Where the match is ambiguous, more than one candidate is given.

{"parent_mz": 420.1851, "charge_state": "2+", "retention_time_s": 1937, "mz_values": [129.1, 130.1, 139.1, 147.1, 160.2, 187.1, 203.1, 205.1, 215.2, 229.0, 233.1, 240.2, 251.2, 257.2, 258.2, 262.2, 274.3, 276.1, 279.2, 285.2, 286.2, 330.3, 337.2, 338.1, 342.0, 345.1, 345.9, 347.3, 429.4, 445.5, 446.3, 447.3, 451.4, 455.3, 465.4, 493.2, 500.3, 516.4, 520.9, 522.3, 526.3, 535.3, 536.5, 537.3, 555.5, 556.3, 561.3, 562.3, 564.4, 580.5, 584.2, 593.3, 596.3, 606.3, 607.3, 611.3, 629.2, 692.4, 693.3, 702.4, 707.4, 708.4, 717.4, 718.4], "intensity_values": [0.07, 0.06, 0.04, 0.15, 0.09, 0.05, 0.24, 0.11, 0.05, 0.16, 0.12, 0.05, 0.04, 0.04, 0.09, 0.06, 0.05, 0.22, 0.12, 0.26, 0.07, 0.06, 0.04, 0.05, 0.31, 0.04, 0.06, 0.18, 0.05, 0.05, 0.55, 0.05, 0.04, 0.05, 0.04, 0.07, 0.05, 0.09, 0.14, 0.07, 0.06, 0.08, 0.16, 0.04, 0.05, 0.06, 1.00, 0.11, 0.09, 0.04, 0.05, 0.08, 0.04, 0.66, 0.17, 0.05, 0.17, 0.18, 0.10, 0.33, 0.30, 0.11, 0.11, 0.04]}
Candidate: MM[+15.9949]DVAEK
Conf.: low, 50%
Alternatives: M[+15.9949]MDVAEK, low, 45%
Protein match: Ribonuclease PH (rph, Q6MJR9); Protein positions: 215-221; Species: Bdellovibrio bacteriovorus
Interpreted peaks for the leading candidate:
129.1	y1-H2O
147.1	y1
251.2	a2
258.2	y2-H2O
276.1	y2
279.2	b2
330.3	y3-NH3
347.3	y3
446.3	y4
447.3	y4+i
493.2	b4
561.3	y5
562.3	y5+i
564.4	b5
693.3	b6
708.4	y6

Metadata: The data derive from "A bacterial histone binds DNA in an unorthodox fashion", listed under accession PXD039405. The sample: organism: Bdellovibrio bacteriovorus; material: cells; extract: sucrose gradient top fraction (soluble cytosolic proteins); method: LTQ Orbitrap Velos, CID, 120 min stepped gradient. Enzyme used for proteolysis: trypsin. Acquired with CID fragmentation. Low-resolution MS/MS; allow 0.5 m/z on fragment masses.